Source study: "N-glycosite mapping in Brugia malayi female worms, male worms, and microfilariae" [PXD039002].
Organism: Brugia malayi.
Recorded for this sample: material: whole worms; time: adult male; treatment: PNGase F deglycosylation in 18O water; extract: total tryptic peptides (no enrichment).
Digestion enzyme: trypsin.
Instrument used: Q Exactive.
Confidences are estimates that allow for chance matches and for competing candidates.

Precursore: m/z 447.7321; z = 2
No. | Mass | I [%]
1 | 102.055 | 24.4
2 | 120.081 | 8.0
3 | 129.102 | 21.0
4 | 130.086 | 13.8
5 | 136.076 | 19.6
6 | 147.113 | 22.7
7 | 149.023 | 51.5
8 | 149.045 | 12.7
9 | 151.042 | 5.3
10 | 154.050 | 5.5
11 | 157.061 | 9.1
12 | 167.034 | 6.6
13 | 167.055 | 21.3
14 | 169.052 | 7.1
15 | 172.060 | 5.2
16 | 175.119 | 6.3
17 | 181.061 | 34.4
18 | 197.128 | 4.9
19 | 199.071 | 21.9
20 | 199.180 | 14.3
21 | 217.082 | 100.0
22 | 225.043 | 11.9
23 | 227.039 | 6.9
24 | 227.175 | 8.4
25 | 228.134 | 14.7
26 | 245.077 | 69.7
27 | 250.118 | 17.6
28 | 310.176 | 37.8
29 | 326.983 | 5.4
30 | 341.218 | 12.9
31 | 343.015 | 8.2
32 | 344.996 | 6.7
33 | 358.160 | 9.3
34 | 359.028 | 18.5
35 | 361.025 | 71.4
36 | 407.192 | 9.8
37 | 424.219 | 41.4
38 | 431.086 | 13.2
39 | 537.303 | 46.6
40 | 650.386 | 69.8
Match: DELINYK
Reliability: 99%
Precursor error: +0.2 ppm
Bonds covered: 5 of 6
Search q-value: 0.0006
Interpreted peaks: {"a2": 217.082, "y5": 650.386, "b2": 245.077, "y4": 537.303, "y3": 424.219, "y2": 310.176, "immonium E": 102.055, "y1": 147.113, "y1-H2O": 129.102, "immonium Y": 136.076, "int. IN": 228.134, "int. LI-CO": 199.180, "y1-NH3": 130.086, "int. LIN": 341.218, "y3-NH3": 407.192, "b3": 358.160, "int. LI": 227.175}